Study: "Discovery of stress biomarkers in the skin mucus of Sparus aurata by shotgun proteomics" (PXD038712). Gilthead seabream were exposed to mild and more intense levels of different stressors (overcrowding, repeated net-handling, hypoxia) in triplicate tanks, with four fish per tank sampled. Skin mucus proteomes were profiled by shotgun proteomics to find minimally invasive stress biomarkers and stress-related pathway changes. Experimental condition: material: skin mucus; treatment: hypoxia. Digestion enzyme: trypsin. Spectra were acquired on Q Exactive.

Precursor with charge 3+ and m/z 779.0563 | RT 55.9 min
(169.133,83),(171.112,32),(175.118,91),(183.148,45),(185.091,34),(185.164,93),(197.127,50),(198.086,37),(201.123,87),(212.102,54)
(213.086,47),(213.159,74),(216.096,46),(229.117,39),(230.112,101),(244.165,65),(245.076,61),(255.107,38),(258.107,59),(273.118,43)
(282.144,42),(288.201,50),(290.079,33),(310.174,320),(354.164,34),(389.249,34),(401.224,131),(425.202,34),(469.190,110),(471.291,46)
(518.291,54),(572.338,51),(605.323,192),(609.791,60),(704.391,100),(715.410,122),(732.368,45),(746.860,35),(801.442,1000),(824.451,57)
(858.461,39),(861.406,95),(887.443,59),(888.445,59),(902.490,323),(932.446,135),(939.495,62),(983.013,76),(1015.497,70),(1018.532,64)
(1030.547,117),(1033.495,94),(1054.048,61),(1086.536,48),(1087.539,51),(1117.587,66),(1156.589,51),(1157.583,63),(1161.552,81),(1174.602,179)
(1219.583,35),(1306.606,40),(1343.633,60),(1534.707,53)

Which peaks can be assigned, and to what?
175.118: y_1 +R, 288.201: y_2 +L, 389.249: y_3 +T, 518.291: y_4 +E, 605.323: y_5 +S, 704.391: y_6 +V, 801.442: y_7 +P, 401.224: y_7^2, 902.490: y_8 +T, 1030.547: y_9 +Q, 1117.587: y_10 +S, 1174.602: y_11 +G, 471.291: b_5, 572.338: b_6 +T, 732.368: b_7 +C(cam), 861.406: b_8 +E, 932.446: b_9 +A, 1033.495: b_10 +T, 1161.552: b_11 +Q, 609.791: b_12^2 +G, 1534.707: b_15 +SQT, 1156.589: y_11-18, 1157.583: y_11-17, 169.133: PV-28 internal, 197.127: PV internal, 198.086: SQ-18 internal, 201.123: VT internal, 212.102: TQ-18 internal, 216.096: SQ internal, 230.112: TQ internal, 255.107: QGS-18 internal, 273.118: QGS internal, 290.079: C(cam)E internal

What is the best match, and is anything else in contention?
KVGSVTC(cam)EATQGSQTPVSETLR [very strong]

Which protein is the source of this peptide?
Ig-like domain-containing protein (A0A671TI55), residues 231 to 252; it is shared, with other genes numbering 42.